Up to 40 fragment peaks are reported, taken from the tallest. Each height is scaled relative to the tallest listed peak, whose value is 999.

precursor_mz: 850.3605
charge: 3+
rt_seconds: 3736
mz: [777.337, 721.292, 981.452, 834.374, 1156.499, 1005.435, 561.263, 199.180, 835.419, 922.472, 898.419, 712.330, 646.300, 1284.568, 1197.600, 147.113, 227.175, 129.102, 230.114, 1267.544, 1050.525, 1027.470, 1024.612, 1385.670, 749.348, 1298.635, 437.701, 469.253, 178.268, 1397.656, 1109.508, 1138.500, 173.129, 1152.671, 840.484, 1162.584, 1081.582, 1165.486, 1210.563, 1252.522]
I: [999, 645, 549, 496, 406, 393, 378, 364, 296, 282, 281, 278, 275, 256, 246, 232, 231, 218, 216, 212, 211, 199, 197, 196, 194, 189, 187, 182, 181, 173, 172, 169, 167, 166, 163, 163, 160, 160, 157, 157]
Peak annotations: 777.337: b6 | 721.292: y6 | 981.452: y8 | 834.374: y7 | 1005.435: b8 | 561.263: y5 | 646.300: b5 | 147.113: y1 | 129.102: y1-H2O | 230.114: TQ internal | 749.348: a6 | 437.701: b7²⁺ | 1109.508: y9 | 1210.563: y10
Candidate peptides:
  DRTLC[+57.0215]MPMC[+57.0215]SSTQFLC[+57.0215]GNNEK - 0.99
Mods: carbamidomethylation on C5, carbamidomethylation on C9 and carbamidomethylation on C16
Molecular formula: C101H165N31O36S5
Precursor mass error: -1.6 ppm
Backbone bonds with an ion: 11 of 20
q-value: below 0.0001
Protein match: Low-density lipoprotein receptor-related protein 2 (Lrp2, A2ARV4)
Residues: 3506-3526
Species: Mus musculus
Observed mass: 2548.060 Da

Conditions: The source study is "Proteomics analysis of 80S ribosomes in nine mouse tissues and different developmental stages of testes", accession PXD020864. The sample material stems from Mus musculus. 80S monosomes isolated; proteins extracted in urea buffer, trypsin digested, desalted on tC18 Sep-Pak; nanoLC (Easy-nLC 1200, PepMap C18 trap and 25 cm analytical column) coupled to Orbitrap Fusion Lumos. Recorded for this sample: material: kidney; time: adult; extract: 80S ribosome (monosome) proteins. Protease used: trypsin. The spectra come from Orbitrap Fusion Lumos, and fragmentation was by HCD.